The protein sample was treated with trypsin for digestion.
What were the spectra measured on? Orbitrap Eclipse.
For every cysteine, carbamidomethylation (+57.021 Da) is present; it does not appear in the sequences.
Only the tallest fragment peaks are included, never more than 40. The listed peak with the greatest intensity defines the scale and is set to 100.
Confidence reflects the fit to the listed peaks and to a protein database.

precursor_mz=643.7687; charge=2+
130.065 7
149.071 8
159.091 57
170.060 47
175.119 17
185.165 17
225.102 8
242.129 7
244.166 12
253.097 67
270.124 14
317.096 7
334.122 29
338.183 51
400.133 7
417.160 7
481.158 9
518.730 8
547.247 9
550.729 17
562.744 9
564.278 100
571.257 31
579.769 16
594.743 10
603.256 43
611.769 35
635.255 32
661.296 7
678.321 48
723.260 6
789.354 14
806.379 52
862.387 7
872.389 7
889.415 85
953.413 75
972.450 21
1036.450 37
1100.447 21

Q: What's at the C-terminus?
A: R, arginine.

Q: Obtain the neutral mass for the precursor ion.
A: 1285.523 Da. Working: subtract the proton mass 1.00728 from the m/z, then multiply by 2.

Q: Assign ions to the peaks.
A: [(175.119, "y1"), (338.183, "y2"), (564.278, "y4"), (678.321, "y5"), (806.379, "y6"), (953.413, "y7"), (1100.447, "y8"), (550.729, "y8^2+"), (334.122, "b2"), (481.158, "b3"), (723.260, "b5"), (547.247, "y4-NH3"), (661.296, "y5-NH3"), (789.354, "y6-NH3"), (889.415, "y7-CH4SO"), (1036.450, "y8-CH4SO"), (518.730, "y8-CH4SO^2+"), (270.124, "b2-CH4SO"), (417.160, "b3-CH4SO"), (611.769, "p-CH4SO^2+"), (635.255, "p-NH3^2+"), (159.091, "imm. W")]

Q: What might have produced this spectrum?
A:
1. WM[+15.9949]M[+15.9949]QNPEYR: 99%

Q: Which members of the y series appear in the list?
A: y1, y2, y4, y5, y6, y7 and y8.